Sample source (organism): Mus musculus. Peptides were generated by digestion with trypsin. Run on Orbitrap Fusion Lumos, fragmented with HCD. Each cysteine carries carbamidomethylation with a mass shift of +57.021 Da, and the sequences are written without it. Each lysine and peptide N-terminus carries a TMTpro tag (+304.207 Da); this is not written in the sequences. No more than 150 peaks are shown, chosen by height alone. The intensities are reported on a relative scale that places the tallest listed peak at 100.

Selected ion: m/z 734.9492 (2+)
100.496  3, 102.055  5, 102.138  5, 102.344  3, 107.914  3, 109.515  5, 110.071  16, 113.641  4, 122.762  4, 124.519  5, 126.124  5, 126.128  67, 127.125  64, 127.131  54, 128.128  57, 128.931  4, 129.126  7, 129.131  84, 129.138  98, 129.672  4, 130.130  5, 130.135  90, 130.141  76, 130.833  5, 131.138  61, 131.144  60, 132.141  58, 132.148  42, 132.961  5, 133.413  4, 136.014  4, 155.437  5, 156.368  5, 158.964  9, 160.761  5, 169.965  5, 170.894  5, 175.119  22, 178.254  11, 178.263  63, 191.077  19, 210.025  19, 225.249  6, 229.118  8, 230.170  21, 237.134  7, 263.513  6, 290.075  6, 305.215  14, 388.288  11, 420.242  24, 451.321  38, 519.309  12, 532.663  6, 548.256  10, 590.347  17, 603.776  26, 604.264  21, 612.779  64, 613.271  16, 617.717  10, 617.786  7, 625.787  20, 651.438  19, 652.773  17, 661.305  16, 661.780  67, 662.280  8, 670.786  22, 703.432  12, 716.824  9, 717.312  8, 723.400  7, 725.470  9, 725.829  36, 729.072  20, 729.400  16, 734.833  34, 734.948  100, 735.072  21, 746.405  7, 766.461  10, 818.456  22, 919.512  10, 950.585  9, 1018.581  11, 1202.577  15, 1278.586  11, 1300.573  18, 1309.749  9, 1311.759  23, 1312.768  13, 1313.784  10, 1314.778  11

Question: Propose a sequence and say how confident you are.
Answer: DVAIDTVK
P(correct): 0.99

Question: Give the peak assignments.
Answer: 126.124 (reporter); 126.128 (reporter); 127.125 (reporter); 127.131 (reporter); 128.128 (reporter); 129.126 (reporter); 129.131 (reporter); 129.138 (reporter); 130.130 (reporter); 130.135 (reporter); 130.141 (reporter); 131.138 (reporter); 131.144 (reporter); 132.141 (reporter); 132.148 (reporter); 305.215 (whole tag); 420.242 (b1); 451.321 (y1); 519.309 (b2); 590.347 (b3); 651.438 (y3); 703.432 (b4); 734.948 (parent++); 766.461 (y4); 818.456 (b5); 919.512 (b6); 950.585 (y6); 1018.581 (b7)

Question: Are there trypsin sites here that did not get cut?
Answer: No, none.

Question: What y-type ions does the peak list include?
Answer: y1, y3, y4 and y6.

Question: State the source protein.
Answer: Synaptojanin-2 (Synj2, Q9D2G5), residues 648 to 655.